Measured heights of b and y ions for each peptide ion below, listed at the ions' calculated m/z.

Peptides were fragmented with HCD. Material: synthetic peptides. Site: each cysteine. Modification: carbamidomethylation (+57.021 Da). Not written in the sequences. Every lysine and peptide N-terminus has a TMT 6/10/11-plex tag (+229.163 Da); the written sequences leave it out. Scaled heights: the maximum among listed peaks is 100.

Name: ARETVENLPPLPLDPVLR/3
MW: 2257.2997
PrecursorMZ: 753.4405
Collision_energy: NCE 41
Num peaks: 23
175.12 13 y1
288.20 2 y2
344.20 2 b4++
393.74 2 b5++
405.25 6 y7++
457.31 2 b2
458.26 21 b6++
484.32 100 y4
515.28 49 b7++
558.84 5 y10++
571.82 12 b8++
599.35 3 y5
620.35 7 b9++
668.87 1 b10++
712.44 2 y6
786.47 1 b5
809.49 15 y7
915.51 6 b6
922.57 2 y8
1019.62 9 y9
1029.55 15 b7
1116.68 6 y10
1142.64 3 b8

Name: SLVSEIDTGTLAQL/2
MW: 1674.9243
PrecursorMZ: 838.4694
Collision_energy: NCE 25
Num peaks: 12
260.16 83 y2
331.20 49 y3
529.35 27 b3
616.39 12 b4
745.43 37 b5
858.51 88 b6
973.54 76 b7
1074.59 44 b8
1131.61 24 b9
1232.66 66 b10
1345.74 66 b11
1416.78 100 b12

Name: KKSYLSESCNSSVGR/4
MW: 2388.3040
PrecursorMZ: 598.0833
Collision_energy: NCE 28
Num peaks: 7
418.24 50 y4
505.27 50 y5
508.65 100 b7+++
537.66 100 b8+++
591.01 100 b9+++
619.32 100 y6
629.02 50 b10+++

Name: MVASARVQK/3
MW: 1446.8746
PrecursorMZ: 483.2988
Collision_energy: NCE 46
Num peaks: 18
302.21 2 y3++
361.21 100 b1
376.28 84 y1
415.77 2 y5++
423.25 19 b6++
459.29 13 y6++
460.28 94 b2
472.78 2 b7++
494.81 6 y7++
504.33 67 y2
531.32 80 b3
536.81 5 b8++
544.34 11 y8++
603.40 41 y3
618.35 66 b4
689.39 22 b5
988.61 7 y7
1087.68 4 y8

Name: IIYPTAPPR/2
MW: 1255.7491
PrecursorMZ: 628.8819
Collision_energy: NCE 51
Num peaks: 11
175.12 57 y1
272.17 13 y2
343.25 100 b1
369.22 17 y3
440.26 7 y4
456.34 73 b2
541.31 2 y5
619.40 37 b3
638.36 7 y6
817.50 3 b5
914.51 2 y8

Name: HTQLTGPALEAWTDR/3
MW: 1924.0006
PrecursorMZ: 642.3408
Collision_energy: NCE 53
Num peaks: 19
175.12 78 y1
184.12 30 b1++
234.64 11 b2++
290.15 7 y2
298.67 23 b3++
355.21 2 b4++
367.23 100 b1
391.19 9 y3
434.25 3 b6++
468.28 37 b2
577.27 5 y4
596.34 32 b3
648.31 9 y5
709.42 5 b4
777.35 4 y6
810.47 2 b5
867.49 2 b6
890.44 2 y7
961.47 2 y8

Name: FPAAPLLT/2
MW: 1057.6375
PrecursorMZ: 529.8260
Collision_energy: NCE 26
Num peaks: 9
120.07 3 y1
233.15 12 y2
377.24 7 b1
443.29 7 y4
545.33 8 b3
616.37 100 b4
713.42 3 b5
826.50 100 b6
939.59 5 b7